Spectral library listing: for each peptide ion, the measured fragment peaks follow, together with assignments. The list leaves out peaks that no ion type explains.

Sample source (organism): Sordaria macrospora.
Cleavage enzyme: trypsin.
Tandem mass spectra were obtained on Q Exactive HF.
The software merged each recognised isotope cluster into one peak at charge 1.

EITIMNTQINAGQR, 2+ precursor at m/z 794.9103
(129.07 91) "int AG"
(158.09 52) "y1-NH3+"
(175.12 219) "y1+"
(215.14 1000) "a2+"
(216.10 45) "int NT"
(225.12 220) "b2-H2O+"
(243.14 300) "b2+"
(246.09 41) "int MN"
(326.17 705) "b3-H2O+"
(344.18 391) "b3+"
(347.14 40) "int MNT"
(360.20 72) "y3+"
(431.23 44) "y4+"
(439.26 304) "b4-H2O+"
(457.27 51) "b4+"
(545.28 266) "y5+"
(658.36 251) "y6+"
(702.35 38) "b6+"
(786.42 161) "y7+"
(887.46 251) "y8+"
(984.48 69) "y9-NH3+"
(1001.52 328) "y9+"
(1115.53 79) "y10-NH3+"
(1132.55 557) "y10+"
(1245.63 66) "y11+"
(1346.71 55) "y12+"
Assignment confidence: confident

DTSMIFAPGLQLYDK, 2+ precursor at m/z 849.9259
(120.08 806) "Imm-F"
(129.10 210) "y1-H2O+"
(130.09 53) "y1-NH3+"
(136.08 133) "Imm-Y"
(147.11 60) "y1+"
(189.09 130) "a2+"
(191.09 56) "int SM-CO"
(199.07 255) "b2-H2O+"
(217.08 154) "b2+"
(217.14 37) "int MI-CO"
(219.08 213) "int SM"
(242.15 55) "int LQ"
(245.13 44) "int MI"
(262.14 73) "y2+"
(286.10 1000) "b3-H2O+"
(299.17 43) "int GLQ"
(304.11 376) "b3+"
(332.16 39) "int SMI"
(396.23 257) "int PGLQ"
(407.16 39) "a4+"
(417.14 422) "b4-H2O+"
(425.20 60) "y3+"
(435.15 176) "b4+"
(509.31 142) "int PGLQL"
(538.29 78) "y4+"
(548.24 39) "b5+"
(649.32 45) "y5-NH3+"
(666.34 37) "y5+"
(672.37 68) "int PGLQLY"
(779.43 40) "y6+"
(836.45 58) "y7+"
(933.50 972) "y8+"
(1004.54 291) "y9+"
(1151.60 268) "y10+"
(1264.68 182) "y11+"
Assignment confidence: confident

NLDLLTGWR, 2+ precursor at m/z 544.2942
(175.12 228) "y1+"
(200.14 952) "a2+"
(211.11 198) "b2-NH3+"
(228.14 1000) "b2+"
(343.16 148) "b3+"
(418.22 68) "y3+"
(519.27 237) "y4+"
(632.35 232) "y5+"
(745.44 169) "y6+"
(860.47 532) "y7+"
Assignment confidence: fairly confident

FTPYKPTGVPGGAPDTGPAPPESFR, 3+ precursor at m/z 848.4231
(175.12 129) "y1+"
(185.09 60) "int PD-CO"
(199.11 29) "int TP"
(207.11 98) "int SF-CO"
(212.10 219) "int PGG"
(213.09 196) "int PD"
(217.08 34) "int DT"
(221.13 200) "a2+"
(226.12 33) "int GAP"
(235.11 35) "int SF"
(238.12 38) "int PTG-H2O"
(249.12 110) "b2+"
(256.13 59) "int PTG"
(261.12 108) "y4-NH3++"
(283.14 308) "int PGGA"
(296.13 47) "int PDT-H2O"
(314.13 131) "int PDT"
(327.17 31) "int TGPA"
(327.20 99) "int KPT"
(355.20 158) "int PTGV"
(371.16 77) "int PDTG"
(389.22 186) "int PYK"
(409.22 112) "y3+"
(495.22 67) "int PGGAPD"
(521.24 62) "y4-NH3+"
(538.27 28) "y4+"
(539.25 69) "int PDTGPA"
(635.31 225) "y5+"
(635.81 38) "y12++"
(637.33 56) "b5+"
(715.35 32) "y6-NH3+"
(732.37 1000) "y6+"
(803.40 89) "y7+"
(900.46 601) "y8+"
(957.48 326) "y9+"
(973.52 33) "b9-H2O+"
(991.53 142) "b9+"
(1058.53 255) "y10+"
(1173.56 84) "y11+"
(1270.61 345) "y12+"
(1273.66 129) "b13+"
(1552.74 37) "y16+"
Assignment confidence: confident

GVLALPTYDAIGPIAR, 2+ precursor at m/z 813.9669
(129.10 183) "a2+"
(136.08 83) "Imm-Y"
(155.08 18) "int GP"
(157.10 109) "b2+"
(157.13 65) "int LA-CO"
(171.11 75) "int IG"
(175.12 81) "y1+"
(181.10 16) "int PT-H2O"
(185.13 151) "int LA"
(199.11 70) "int PT"
(242.15 117) "int AIG"
(252.17 21) "b3-H2O+"
(270.18 793) "b3+"
(313.22 269) "a4+"
(341.22 705) "b4+"
(426.31 139) "a5+"
(454.30 33) "b5+"
(456.29 26) "y4+"
(477.20 25) "int PTYD"
(513.31 164) "y5+"
(548.24 22) "int PTYDA"
(626.39 36) "y6+"
(697.44 194) "y7+"
(975.53 26) "y9+"
(1076.57 36) "y10+"
(1173.63 1000) "y11+"
(1286.71 56) "y12+"
Assignment confidence: confident